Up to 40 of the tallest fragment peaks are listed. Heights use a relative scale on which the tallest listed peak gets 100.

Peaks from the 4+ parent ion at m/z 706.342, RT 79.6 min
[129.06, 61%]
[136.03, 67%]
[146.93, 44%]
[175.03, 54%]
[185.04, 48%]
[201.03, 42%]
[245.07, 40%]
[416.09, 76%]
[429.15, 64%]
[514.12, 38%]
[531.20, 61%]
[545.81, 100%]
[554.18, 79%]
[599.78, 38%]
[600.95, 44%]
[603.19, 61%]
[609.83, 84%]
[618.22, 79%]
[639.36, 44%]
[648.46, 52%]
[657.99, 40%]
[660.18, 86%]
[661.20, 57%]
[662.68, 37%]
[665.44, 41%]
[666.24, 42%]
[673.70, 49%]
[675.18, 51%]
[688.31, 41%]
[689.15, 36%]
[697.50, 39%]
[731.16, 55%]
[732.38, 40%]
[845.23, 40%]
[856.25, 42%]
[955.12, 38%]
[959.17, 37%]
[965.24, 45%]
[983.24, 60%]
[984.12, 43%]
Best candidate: (pyro)-QKGTQLHEANQQLQFENNAEDLQR (confidence 99%)
Molecular formula: C118H184N38O43
Theoretical neutral mass: 2821.3379 Da
Share of listed intensity explained: 33%
Source protein: Spectrin alpha chain, erythrocytic 1 (SPTA1, P02549)
Position in protein: 678-701
Annotated peaks:
y1	175.03
y3	416.09
y4	531.20
y5	660.18
y6	731.16
y7	845.23
b6	639.36
b10++	545.81
b11++	609.83
b12++	673.70
y8 or y16++	959.17

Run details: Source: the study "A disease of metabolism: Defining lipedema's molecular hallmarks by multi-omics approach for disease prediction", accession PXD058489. Sampled organism(s): Homo sapiens. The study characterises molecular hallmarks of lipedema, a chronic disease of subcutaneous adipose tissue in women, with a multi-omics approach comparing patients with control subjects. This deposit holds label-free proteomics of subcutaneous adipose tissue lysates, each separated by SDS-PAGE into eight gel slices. Sample conditions: run type: fraction series; material: subcutaneous adipose tissue; fraction: gel slice 1. The proteins had been digested by trypsin. Instrument: Orbitrap Fusion Lumos. Expect fragment mass errors of up to 0.5 m/z.